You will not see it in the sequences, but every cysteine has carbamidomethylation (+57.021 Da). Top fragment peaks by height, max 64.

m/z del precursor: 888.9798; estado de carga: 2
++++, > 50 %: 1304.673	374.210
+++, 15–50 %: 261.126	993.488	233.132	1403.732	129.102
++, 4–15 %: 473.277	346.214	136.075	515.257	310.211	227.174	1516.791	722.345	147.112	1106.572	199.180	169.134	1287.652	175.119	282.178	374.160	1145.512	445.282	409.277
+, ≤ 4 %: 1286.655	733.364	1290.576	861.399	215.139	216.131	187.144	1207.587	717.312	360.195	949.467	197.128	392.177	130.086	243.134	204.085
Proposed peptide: M[Oxidation]IIVPTIPYQESELK
Posterior probability: 99%
Calculated mass: 1775.9379 Da | Bonds covered: 7 of 14 | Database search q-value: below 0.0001 | Protein's organism: Nasonia vitripennis | Precursor neutral mass: 1775.945 Da
Annotated peaks: {"147.112": "y1", "733.364": "y6", "993.488": "y8", "1106.572": "y9", "1304.673": "y11", "1403.732": "y12", "261.126": "b2", "374.210": "b3", "473.277": "b4", "129.102": "y1-18", "130.086": "y1-17", "1286.655": "y11-18", "1287.652": "y11-17", "197.128": "b2-64", "310.211": "b3-64", "409.277": "b4-64", "233.132": "a2", "346.214": "a3", "445.282": "a4", "187.144": "internal-TI-28", "199.180": "internal-II-28", "215.139": "internal-TI", "227.174": "internal-II", "243.134": "internal-EL", "136.075": "imm(Y)"}

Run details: Sample species: Nasonia vitripennis. Proteolysis was carried out with trypsin. The spectra were recorded on Q Exactive HF.